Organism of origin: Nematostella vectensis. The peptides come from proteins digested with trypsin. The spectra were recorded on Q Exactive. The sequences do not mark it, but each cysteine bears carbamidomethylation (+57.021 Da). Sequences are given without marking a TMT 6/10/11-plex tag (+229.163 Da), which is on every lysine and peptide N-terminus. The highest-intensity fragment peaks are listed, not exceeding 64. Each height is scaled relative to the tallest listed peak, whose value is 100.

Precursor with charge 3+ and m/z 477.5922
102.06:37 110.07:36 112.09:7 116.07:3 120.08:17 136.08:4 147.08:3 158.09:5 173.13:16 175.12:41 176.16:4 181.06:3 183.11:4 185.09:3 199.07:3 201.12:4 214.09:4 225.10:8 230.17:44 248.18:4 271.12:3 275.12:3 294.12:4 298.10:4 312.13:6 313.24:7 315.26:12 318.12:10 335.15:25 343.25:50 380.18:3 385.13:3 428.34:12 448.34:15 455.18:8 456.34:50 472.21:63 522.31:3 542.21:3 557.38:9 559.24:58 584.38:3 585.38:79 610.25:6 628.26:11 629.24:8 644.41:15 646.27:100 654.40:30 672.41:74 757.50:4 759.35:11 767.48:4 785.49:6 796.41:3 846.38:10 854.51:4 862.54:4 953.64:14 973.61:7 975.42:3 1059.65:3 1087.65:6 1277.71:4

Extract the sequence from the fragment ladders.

Taking the precursor at m/z 477.5922 with its charge of 3+, we get a neutral mass of 1429.755 Da.

y ions: C-terminus first, starting mass water plus a proton (19.018):
y1 175.12: +156.10 = R
y2 335.15: +160.03 = C(+57.02)
y3 472.21: +137.06 = H
y4 559.24: +87.03 = S
y5 646.27: +87.03 = S
y6 759.35: +113.08 = L/I
y7 846.38: +87.03 = S
y8 975.42: +129.04 = E
Delta mass, final y ion to intact peptide (MH+): 455.34 = maybe L/I + L/I, after taking off the terminal +229.16

b ions: N-terminus first, starting mass one proton (1.007):
b1 343.25: +342.24 = L/I with the terminal +229.16
b2 456.34: +113.09 = L/I
b3 585.38: +129.04 = E
b4 672.41: +87.03 = S
b5 785.49: +113.08 = L/I

Sequence matched: LIESLSSHCR (theoretical mass 1429.755 Da). The ladders do not distinguish L from I.

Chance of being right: 0.99
Ions assigned: 175.12 -> y1, 335.15 -> y2, 472.21 -> y3, 559.24 -> y4, 646.27 -> y5, 759.35 -> y6, 380.18 -> y6(2+), 846.38 -> y7, 975.42 -> y8, 343.25 -> b1, 456.34 -> b2, 585.38 -> b3, 672.41 -> b4, 785.49 -> b5, 158.09 -> y1-NH3, 318.12 -> y2-NH3, 455.18 -> y3-NH3, 542.21 -> y4-NH3, 271.12 -> y4-H2O(2+), 628.26 -> y5-H2O, 629.24 -> y5-NH3, 654.40 -> b4-H2O, 767.48 -> b5-H2O, 854.51 -> b6-H2O, 315.26 -> a1, 428.34 -> a2, 557.38 -> a3, 644.41 -> a4, 757.50 -> a5, 173.13 -> internal SL-CO, 183.11 -> internal SL-H2O, 201.12 -> internal SL, 225.10 -> internal SH, 294.12 -> internal SSH-H2O, 298.10 -> internal HC, 312.13 -> internal SSH, 385.13 -> internal SHC, 102.06 -> E immonium, 110.07 -> H immonium, 112.09 -> R-NH3 immonium, 230.17 -> whole tag